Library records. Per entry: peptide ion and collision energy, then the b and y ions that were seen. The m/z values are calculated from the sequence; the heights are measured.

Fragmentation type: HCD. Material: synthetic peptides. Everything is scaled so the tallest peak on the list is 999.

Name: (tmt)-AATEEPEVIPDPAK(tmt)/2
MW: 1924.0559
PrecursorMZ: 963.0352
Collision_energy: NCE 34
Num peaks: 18
301.207 80 b1
372.244 90 b2
376.276 180 y1
447.313 20 y2
473.292 70 b3
544.366 999 y3
602.335 160 b4
659.393 10 y4
731.377 320 b5
756.445 280 y5
828.430 20 b6
869.529 40 y6
957.473 110 b7
968.598 10 y7
1056.541 140 b8
1169.625 120 b9
1194.693 50 y9
1381.705 60 b11

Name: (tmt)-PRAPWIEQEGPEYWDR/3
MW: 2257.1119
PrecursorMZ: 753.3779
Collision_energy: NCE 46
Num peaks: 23
175.119 999 y1
242.166 270 b2²⁺
277.684 70 b3²⁺
290.146 110 y2
326.211 160 b4²⁺
419.250 240 b5²⁺
475.792 120 b6²⁺
476.225 130 y3
483.324 170 b2
540.314 200 b7²⁺
554.361 60 b3
604.343 90 b8²⁺
639.289 270 y4
651.414 60 b4
668.864 50 b9²⁺
697.375 40 b10²⁺
768.331 50 y5
837.493 170 b5
865.384 70 y6
922.405 160 y7
950.577 40 b6
1079.620 60 b7
1308.549 20 y10

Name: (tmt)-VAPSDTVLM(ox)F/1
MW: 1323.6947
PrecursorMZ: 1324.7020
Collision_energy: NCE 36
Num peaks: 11
313.122 40 y2
329.239 819 b1
400.276 929 b2
426.206 10 y3
497.328 40 b3
525.274 30 y4
584.361 80 b4
699.387 999 b5
800.435 519 b6
899.504 370 b7
1012.588 180 b8

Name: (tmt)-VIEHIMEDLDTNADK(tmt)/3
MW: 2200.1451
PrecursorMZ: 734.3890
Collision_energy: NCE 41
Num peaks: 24
329.239 140 b1
354.716 919 b4²⁺
376.276 460 y1
411.258 180 b5²⁺
442.323 150 b2
476.778 40 b6²⁺
491.303 150 y2
541.299 40 b7²⁺
562.340 170 y3
571.365 999 b3
598.813 160 b8²⁺
676.383 120 y4
708.424 569 b4
712.868 10 b10²⁺
777.430 140 y5
821.508 70 b5
892.457 100 y6
952.549 20 b6
1005.541 30 y7
1081.591 10 b7
1120.568 20 y8
1196.618 20 b8
1249.611 10 y9
1380.651 20 y10

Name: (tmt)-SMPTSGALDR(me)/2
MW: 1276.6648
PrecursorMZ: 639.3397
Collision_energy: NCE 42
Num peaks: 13
189.135 999 y1
304.162 40 y2
317.202 609 b1
448.243 330 b2
545.304 60 y5
632.336 60 y6
646.343 50 b4
733.375 90 b5
790.397 160 b6
830.437 230 y8
861.434 160 b7
961.477 50 y9
1089.545 60 b9

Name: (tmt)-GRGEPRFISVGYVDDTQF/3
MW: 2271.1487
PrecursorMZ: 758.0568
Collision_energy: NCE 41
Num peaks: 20
166.086 529 y1
222.150 30 b2²⁺
250.661 30 b3²⁺
287.192 50 b1
294.145 40 y2
315.182 130 b4²⁺
441.759 180 b6²⁺
443.293 120 b2
500.314 50 b3
515.293 60 b7²⁺
571.835 40 b8²⁺
615.351 140 b9²⁺
629.357 529 b4
664.885 110 b10²⁺
693.396 999 b11²⁺
726.410 40 b5
774.928 460 b12²⁺
824.462 110 b13²⁺
881.976 410 b14²⁺
939.489 410 b15²⁺

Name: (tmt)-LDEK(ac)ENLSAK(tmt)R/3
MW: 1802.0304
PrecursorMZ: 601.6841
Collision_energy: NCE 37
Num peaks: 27
175.119 559 y1
302.211 70 y3²⁺
343.254 260 b1
345.727 90 y4²⁺
379.218 70 b4²⁺
402.269 160 y5²⁺
443.740 70 b5²⁺
458.281 739 b2
459.290 789 y6²⁺
523.811 80 y7²⁺
532.377 30 y2
557.303 110 b7²⁺
587.324 380 b3
603.414 40 y3
608.864 430 y8²⁺
673.385 999 y9²⁺
690.446 260 y4
730.899 599 y10²⁺
757.429 500 b4
803.530 70 y5
814.967 599 b10²⁺
886.472 360 b5
917.573 80 y6
1000.515 300 b6
1046.616 90 y7
1113.599 50 b7
1200.631 60 b8

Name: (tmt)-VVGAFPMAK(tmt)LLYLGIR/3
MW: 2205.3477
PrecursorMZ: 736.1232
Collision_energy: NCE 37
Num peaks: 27
175.119 353 y1
329.239 588 b1
428.307 294 b2
458.309 59 y4
485.328 176 b3
556.366 470 b4
621.372 176 y5
638.421 118 y9²⁺
680.415 353 b9²⁺
703.434 646 b5
734.456 235 y6
736.957 411 b10²⁺
752.468 705 y11²⁺
793.499 470 b11²⁺
826.002 353 y12²⁺
847.540 235 y7
861.521 176 y13²⁺
875.031 411 b12²⁺
890.031 705 y14²⁺
931.573 235 b13²⁺
939.565 999 y15²⁺
960.083 411 b14²⁺
1016.625 235 b15²⁺
1204.798 59 y8
1275.835 118 y9
1406.875 59 y10
1503.928 411 y11

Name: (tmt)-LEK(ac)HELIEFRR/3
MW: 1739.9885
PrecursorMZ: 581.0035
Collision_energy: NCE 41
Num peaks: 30
175.119 999 y1
239.648 210 y3²⁺
304.169 60 y4²⁺
321.705 30 b3²⁺
331.220 20 y2
343.254 210 b1
360.711 40 y5²⁺
390.234 639 b4²⁺
417.253 140 y6²⁺
454.756 759 b5²⁺
472.297 490 b2
478.288 100 y3
481.775 40 y7²⁺
511.298 140 b6²⁺
550.304 70 y8²⁺
567.840 30 b7²⁺
607.331 70 y4
632.361 20 b8²⁺
635.357 80 y9²⁺
642.402 669 b3
699.878 40 y10²⁺
720.415 70 y5
779.461 80 b4
783.946 50 b10²⁺
833.499 60 y6
908.504 50 b5
962.542 30 y7
1021.588 20 b6
1099.601 20 y8
1134.672 10 b7

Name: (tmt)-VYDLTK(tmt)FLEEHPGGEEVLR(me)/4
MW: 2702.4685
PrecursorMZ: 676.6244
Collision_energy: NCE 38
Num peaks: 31
189.135 250 y1
302.219 40 y2
329.239 150 b1
401.287 90 y3
435.738 999 y8²⁺
492.302 40 b2
504.267 60 y9²⁺
530.330 130 y4
568.788 20 y10²⁺
589.863 350 b6²⁺
607.329 270 b3
612.010 130 b11³⁺
644.361 30 b12³⁺
659.372 50 y5
663.397 330 b7²⁺
699.723 30 y16³⁺
716.394 230 y6
719.939 260 b8²⁺
725.389 30 b15³⁺
768.404 90 b16³⁺
773.415 719 y7
784.460 609 b9²⁺
792.420 20 y18³⁺
801.426 30 b17³⁺
821.461 30 b5
848.982 949 b10²⁺
870.468 999 y8
917.511 180 b11²⁺
1007.527 30 y9
1265.612 20 y11
1696.956 10 b10

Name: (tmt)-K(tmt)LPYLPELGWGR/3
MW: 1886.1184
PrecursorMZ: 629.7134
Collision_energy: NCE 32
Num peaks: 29
175.119 90 y1
232.140 22 y2
294.218 213 b1²⁺
350.760 573 b2²⁺
399.286 67 b3²⁺
407.714 202 y7²⁺
418.220 22 y3
464.256 22 y8²⁺
475.241 90 y4
480.818 752 b4²⁺
537.360 999 b5²⁺
585.886 22 b6²⁺
587.428 90 b1
588.325 270 y5
594.314 22 y10²⁺
650.407 382 b7²⁺
700.512 101 b2
706.950 112 b8²⁺
717.368 79 y6
735.460 236 b9²⁺
814.421 876 y7
828.500 22 b10²⁺
857.011 56 b11²⁺
927.505 146 y8
960.628 67 b4
1073.712 112 b5
1090.568 56 y9
1187.621 303 y10
1300.705 45 y11

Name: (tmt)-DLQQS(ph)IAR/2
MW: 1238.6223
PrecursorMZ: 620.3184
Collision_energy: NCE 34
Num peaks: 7
175.119 999 y1
246.156 250 y2
345.197 719 b1
359.240 280 y3
458.281 260 b2
586.340 559 b3
714.398 200 b4

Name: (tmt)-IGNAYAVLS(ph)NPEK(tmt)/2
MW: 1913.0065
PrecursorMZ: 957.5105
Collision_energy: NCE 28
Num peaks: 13
343.254 519 b1
376.276 999 y1
400.276 220 b2
505.318 60 y2
514.319 350 b3
585.356 460 b4
602.371 979 y3
716.414 589 y4
748.419 490 b5
819.456 699 b6
883.412 80 y5
918.525 919 b7
1031.609 300 b8

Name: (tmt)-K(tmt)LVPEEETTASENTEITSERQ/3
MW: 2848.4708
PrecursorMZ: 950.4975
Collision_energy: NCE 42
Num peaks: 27
147.076 90 y1
294.218 480 b1²⁺
303.178 200 y2
350.760 879 b2²⁺
400.294 999 b3²⁺
448.820 20 b4²⁺
513.342 410 b5²⁺
519.252 110 y4
577.863 390 b6²⁺
587.428 649 b1
620.300 210 y5
642.384 350 b7²⁺
692.908 160 b8²⁺
700.512 509 b2
733.384 190 y6
743.432 60 b9²⁺
799.581 500 b3
862.427 100 y7
963.474 90 y8
1025.676 50 b5
1077.517 120 y9
1154.719 60 b6
1206.560 50 y10
1283.761 30 b7
1293.592 110 y11
1364.629 80 y12
1465.677 30 y13